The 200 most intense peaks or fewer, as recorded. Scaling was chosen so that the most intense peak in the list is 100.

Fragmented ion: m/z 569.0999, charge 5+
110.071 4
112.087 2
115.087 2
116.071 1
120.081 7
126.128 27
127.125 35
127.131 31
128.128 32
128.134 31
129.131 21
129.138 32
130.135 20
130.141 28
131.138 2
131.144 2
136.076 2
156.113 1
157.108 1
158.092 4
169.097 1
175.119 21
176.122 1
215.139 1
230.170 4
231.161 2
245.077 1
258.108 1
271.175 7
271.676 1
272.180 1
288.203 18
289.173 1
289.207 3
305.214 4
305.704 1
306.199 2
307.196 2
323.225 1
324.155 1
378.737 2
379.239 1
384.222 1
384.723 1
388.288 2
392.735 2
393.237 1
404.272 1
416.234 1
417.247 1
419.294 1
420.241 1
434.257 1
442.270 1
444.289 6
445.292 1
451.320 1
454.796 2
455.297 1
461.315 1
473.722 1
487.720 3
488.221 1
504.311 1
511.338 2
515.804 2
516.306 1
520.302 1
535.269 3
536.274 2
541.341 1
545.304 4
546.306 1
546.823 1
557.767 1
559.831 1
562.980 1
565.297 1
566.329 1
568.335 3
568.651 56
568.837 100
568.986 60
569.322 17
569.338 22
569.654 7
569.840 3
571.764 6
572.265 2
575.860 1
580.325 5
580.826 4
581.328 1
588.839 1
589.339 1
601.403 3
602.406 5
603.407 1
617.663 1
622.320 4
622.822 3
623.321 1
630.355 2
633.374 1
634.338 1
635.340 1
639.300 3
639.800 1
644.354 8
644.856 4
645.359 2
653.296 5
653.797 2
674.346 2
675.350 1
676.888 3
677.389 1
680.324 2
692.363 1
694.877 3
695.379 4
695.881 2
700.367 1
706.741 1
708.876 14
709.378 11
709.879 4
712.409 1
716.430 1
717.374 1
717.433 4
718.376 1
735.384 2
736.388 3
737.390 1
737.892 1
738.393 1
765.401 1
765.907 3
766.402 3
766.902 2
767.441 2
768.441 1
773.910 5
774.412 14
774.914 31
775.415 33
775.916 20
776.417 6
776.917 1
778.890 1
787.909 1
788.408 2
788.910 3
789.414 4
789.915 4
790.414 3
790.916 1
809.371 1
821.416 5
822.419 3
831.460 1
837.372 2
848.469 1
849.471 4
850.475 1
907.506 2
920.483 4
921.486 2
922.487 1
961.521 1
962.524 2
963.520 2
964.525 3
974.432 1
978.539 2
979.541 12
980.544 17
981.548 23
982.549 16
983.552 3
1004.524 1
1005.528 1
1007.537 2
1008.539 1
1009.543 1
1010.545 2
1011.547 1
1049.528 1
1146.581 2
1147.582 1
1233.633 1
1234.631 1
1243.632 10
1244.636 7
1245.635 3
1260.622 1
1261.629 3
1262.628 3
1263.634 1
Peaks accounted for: 451.320 = y1, 404.272 = y4(2+), 454.796 = y5(2+), 511.338 = y6(2+), 575.860 = y7(2+), 633.374 = y8(2+), 676.888 = y9(2+), 712.409 = y10(2+), 837.372 = b4, 974.432 = b5, 487.720 = b5(2+), 571.764 = b7(2+), 653.296 = b8(2+), 110.071 = immonium H, 112.087 = immonium R-NH3, 136.076 = immonium Y, 305.214 = intact tag, 126.128 = reporter, 127.125 = reporter, 127.131 = reporter, 128.128 = reporter, 128.134 = reporter, 129.131 = reporter, 129.138 = reporter, 130.135 = reporter, 130.141 = reporter, 131.138 = reporter, 131.144 = reporter, 455.297 = y5(2+) M+1, 488.221 = b5(2+) M+1, 572.265 = b7(2+) M+1, 653.797 = b8(2+) M+1, 677.389 = y9(2+) M+1
Top hit: [+304.2071]-C[+57.0215]NEEHPAYLASDEITTVRK[+304.2071] (90%)
PTMs: a TMTpro tag on the N-terminus, carbamidomethylation on C1 and a TMTpro tag on K19; Chemical formula: C110[13C]14H199N29[15N]4O40S; Precursor error: +0.3 ppm; Matched intensity: 28%; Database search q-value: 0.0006
Probable co-eluting peptide: [+304.2071]-RPPEVFEQEIR (3+), giving 175.119 = y1, 288.203 = y2, 417.247 = y3, 545.304 = y4, 674.346 = y5, 821.416 = y6, 920.483 = y7, 1049.528 = y8, 1146.581 = y9, 1243.632 = y10

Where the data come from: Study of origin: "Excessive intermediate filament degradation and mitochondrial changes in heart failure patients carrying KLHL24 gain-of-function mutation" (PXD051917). The analysed material came from Homo sapiens. The digestion used trypsin. How were the spectra acquired? On Orbitrap Exploris 480, using HCD.